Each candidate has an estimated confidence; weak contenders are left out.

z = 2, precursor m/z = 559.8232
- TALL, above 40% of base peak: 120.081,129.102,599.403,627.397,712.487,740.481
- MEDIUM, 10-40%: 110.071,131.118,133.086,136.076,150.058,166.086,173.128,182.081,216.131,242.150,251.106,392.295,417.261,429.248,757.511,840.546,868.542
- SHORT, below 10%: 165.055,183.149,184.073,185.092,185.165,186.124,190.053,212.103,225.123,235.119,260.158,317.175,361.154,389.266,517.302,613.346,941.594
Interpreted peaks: 150.058: y1; 251.106: y2; 417.261: b3; 627.397: b5; 740.481: b6; 868.542: b7; 361.154: y3-H2O; 389.266: a3; 599.403: a5; 712.487: a6; 840.546: a7; 120.081: imm(F)
Top hit: RLFPLIQTM [0.99]
PTMs: none
Monoisotopic mass: 1117.6318 Da
Intensity explained: 58%
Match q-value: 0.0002
Organism: Homo sapiens
Measured neutral mass: 1117.632 Da

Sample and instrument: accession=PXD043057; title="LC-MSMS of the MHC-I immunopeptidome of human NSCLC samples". In terms of species, the sample is from Homo sapiens. Digestion enzyme: none used. Which instrument? orbitrap.